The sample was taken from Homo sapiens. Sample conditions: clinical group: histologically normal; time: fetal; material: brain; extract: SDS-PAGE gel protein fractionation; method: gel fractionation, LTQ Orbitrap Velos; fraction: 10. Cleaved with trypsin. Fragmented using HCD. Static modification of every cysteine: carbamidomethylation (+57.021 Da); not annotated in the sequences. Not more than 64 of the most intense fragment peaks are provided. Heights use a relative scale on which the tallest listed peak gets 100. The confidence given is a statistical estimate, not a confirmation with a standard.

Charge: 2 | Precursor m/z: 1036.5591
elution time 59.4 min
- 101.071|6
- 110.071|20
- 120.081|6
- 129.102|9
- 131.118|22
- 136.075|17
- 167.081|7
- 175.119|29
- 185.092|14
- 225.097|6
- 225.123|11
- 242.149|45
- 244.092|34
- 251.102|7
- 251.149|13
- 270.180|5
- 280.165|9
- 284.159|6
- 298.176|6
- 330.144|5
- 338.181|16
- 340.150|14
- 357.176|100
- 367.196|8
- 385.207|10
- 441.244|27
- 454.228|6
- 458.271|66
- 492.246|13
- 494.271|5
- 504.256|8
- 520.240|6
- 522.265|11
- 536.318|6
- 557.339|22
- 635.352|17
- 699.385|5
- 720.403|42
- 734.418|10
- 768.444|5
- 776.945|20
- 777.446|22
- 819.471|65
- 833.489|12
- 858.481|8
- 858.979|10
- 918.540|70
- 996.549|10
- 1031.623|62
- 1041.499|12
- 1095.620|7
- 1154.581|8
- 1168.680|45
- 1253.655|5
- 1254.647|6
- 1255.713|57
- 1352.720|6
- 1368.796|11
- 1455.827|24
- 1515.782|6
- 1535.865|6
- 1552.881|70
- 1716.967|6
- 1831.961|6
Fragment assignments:
- 175.119: y1 +R
- 458.271: y4 +PSV
- 557.339: y5 +V
- 720.403: y6 +Y
- 819.471: y7 +V
- 918.540: y8 +V
- 1031.623: y9 +L
- 1168.680: y10 +H
- 1255.713: y11 +S
- 1368.796: y12 +L
- 1455.827: y13 +S
- 1552.881: y14 +P
- 776.945: y14++
- 858.481: y15++ +Y
- 242.149: b2 +LQ
- 357.176: b3 +D
- 520.240: b4 +Y
- 1041.499: b9
- 1154.581: b10 +L
- 1253.655: b11 +V
- 1352.720: b12 +V
- 1515.782: b13 +Y
- 441.244: y4-NH3
- 1535.865: y14-NH3
- 225.123: b2-NH3
- 340.150: b3-NH3
- 492.246: a4
- 167.081: internal-PS-H2O
- 185.092: internal-PS
- 225.097: internal-SH
- 244.092: internal-QD
- 251.149: internal-HL
- 280.165: internal-PSL-H2O
- 284.159: internal-VPS
- 298.176: internal-PSL
- 338.181: internal-LSH
- 385.207: internal-PSLS
- 522.265: internal-PSLSH
- 635.352: internal-PSLSHL
- 101.071: immonium Q
- 110.071: immonium H
- 136.075: immonium Y
- 777.446: y14++ isotope
- 858.979: y15++ isotope
Candidates, best first:
1) LQDYPSLSHLVVYVPSVR [near certain]
Molecular formula: C96H150N24O27; Calculated mass: 2071.1102 Da; Share of listed intensity explained: 87%; Bonds covered: 14 of 17